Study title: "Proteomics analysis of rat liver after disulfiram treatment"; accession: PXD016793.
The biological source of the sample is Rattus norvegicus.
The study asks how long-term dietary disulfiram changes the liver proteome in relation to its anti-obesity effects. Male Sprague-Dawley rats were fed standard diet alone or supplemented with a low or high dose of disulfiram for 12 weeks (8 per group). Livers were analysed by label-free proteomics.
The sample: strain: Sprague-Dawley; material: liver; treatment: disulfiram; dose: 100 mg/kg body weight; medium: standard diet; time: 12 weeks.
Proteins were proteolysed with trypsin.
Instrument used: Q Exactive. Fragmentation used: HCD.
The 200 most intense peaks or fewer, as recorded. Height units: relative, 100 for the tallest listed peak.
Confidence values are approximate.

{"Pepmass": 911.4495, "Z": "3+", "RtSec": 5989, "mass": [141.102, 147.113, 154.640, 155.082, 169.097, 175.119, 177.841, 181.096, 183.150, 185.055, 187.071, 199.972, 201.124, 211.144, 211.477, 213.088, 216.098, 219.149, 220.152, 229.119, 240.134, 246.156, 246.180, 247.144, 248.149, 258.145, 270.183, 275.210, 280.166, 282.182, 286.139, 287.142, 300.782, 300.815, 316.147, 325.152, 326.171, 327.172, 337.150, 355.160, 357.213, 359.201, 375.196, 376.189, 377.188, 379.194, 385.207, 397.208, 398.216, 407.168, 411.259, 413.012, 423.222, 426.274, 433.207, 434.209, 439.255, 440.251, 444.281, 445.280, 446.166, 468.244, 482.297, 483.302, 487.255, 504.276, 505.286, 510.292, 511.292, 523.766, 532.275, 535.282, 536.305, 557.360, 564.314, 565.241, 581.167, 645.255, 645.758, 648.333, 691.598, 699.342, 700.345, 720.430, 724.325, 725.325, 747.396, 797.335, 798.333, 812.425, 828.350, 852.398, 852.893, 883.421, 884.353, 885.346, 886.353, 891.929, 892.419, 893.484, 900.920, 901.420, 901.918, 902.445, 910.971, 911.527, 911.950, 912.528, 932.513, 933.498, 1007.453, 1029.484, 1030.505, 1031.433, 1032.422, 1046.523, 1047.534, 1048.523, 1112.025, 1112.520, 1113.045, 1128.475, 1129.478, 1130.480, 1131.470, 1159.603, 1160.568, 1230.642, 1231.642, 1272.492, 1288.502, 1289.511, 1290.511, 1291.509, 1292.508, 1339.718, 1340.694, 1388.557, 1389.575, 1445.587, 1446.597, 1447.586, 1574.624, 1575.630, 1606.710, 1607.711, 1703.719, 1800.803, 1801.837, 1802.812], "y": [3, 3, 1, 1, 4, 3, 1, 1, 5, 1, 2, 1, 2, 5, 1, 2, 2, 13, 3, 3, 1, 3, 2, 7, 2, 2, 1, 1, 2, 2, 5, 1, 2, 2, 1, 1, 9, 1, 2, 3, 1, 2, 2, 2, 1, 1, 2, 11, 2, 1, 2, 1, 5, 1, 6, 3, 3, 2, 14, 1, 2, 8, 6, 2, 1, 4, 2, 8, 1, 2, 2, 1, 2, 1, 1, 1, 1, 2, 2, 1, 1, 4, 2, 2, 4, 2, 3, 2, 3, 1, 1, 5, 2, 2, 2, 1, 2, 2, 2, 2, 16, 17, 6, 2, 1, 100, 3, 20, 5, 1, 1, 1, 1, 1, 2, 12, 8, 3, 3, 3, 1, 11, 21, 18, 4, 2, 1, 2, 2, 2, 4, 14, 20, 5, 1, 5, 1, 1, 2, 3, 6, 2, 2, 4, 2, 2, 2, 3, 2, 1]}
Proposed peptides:
#1 APLDIPIPDPPPKDDEMETEQEKK (0.90)
Modified residues: none
Formula: C119H190N28O43S
Monoisotopic mass: 2731.3262 Da
Intensity explained: 17%
Backbone bonds with an ion: 9 of 23
Ion assignments:
- 141.102: a2
- 147.113: y1
- 169.097: b2
- 258.145: y4-NH3^2+
- 275.210: y2
- 282.182: b3
- 379.194: b4-H2O
- 397.208: b4
- 398.216: b4 13C
- 482.297: a5
- 483.302: a5 13C
- 510.292: b5
- 511.292: b5 13C
- 720.430: b7
- 852.398: y14^2+
- 852.893: y14^2+ 13C
- 900.920: y15^2+
- 901.420: y15^2+ 13C
- 901.918: y15^2+ 13C2
- 932.513: b9
- 1112.025: y19^2+
- 1112.520: y19^2+ 13C
Likely interfering peptide: FVEGVC(cam)PFC(cam)GYEEAR [z=2] - y1 175.119, y2 246.156, b2 247.144, y3 375.196, b3 376.189, b4 433.207, b5 532.275, y6 724.325, y7 884.353, y9 1128.475, y10 1288.502, b12 1445.587, b13 1574.624